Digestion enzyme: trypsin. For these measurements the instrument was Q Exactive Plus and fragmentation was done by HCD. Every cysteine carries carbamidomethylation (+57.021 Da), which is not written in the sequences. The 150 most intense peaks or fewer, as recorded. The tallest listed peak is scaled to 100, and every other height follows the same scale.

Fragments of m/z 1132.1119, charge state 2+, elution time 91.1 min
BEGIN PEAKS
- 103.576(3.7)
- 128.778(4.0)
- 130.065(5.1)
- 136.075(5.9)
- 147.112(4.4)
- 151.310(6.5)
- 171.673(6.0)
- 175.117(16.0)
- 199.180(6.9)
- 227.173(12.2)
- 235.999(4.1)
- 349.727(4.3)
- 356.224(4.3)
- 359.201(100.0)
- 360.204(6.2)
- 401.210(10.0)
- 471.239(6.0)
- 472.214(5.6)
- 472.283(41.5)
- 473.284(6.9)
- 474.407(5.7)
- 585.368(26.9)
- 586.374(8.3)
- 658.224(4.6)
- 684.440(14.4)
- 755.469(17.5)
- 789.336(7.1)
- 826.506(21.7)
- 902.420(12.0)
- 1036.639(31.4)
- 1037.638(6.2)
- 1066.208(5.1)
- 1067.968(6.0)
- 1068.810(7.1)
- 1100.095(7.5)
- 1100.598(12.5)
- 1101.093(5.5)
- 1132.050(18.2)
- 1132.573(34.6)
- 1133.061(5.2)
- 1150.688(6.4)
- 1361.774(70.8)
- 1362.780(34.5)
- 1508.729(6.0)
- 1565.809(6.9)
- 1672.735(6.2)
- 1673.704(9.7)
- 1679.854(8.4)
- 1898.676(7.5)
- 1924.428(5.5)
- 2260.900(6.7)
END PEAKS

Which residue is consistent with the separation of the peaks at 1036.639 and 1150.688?
The peaks are 114.049 apart, matching asparagine (N) with residue mass 114.043.

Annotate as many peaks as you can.
y3+ 359.20; y13+ 1361.77; y4+ 472.28; y13+ isotope 1362.78; y10+ 1036.64; y5+ 585.37; y8+ 826.51; y7+ 755.47; y1+ 175.12; y6+ 684.44; prec-CH4SO++ isotope 1100.60; b2+ 227.17; b9+ 902.42; y5+ isotope 586.37; prec-CH4SO++ 1100.10; y4+ isotope 473.28; a2+ 199.18; y11+ 1150.69; y3+ isotope 360.20; y10+ isotope 1037.64; b15+ 1508.73; internal IIDE 471.24; prec-CH4SO++ 2nd isotope 1101.09

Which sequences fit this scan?
LIIDEGGGM(+15.99)PNNPIAAVILPSR, 0.99